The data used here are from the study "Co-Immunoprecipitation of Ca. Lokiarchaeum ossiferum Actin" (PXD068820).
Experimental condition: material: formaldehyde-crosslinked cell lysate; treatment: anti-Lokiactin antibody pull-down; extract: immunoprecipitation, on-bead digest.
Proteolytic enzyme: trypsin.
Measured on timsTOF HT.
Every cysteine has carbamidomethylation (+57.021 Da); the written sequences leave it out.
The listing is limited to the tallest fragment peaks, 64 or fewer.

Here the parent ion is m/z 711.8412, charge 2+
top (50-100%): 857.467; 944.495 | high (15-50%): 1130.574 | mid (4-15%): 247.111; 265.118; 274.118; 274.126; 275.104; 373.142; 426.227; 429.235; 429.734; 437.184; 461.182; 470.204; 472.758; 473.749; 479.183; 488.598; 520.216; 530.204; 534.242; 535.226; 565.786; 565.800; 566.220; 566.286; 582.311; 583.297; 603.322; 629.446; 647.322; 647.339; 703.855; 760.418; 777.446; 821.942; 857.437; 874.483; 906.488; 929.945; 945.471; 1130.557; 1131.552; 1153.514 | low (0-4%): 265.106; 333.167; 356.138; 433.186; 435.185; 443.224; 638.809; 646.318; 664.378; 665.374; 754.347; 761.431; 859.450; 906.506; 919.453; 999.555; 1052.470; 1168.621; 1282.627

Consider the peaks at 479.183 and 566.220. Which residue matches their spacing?
The match is serine (S): gap 87.037, residue mass 87.032.

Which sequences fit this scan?
EYWSPILEEEK
Match probability: 99%
Other possibilities: nothing close

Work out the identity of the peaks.
857.467 is y7; 944.495 is y8; 1130.574 is y9; 461.182 is b3-H2O; 647.322 is y5; 534.242 is y4; 429.235 is y7²⁺; 566.220 is b4; 265.118 is a2; 472.758 is y8²⁺; 566.286 is y9²⁺+i; 274.118 is int WS; 479.183 is b3; 582.311 is int PILEE; 275.104 is b2-H2O; 760.418 is y6; 437.184 is int YWS; 565.786 is y9²⁺; 638.809 is y10-NH3²⁺

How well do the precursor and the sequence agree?
The error is -2.5 ppm, given a calculated m/z of 711.8430.

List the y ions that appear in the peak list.
y4, y5, y6, y7, y8 and y9.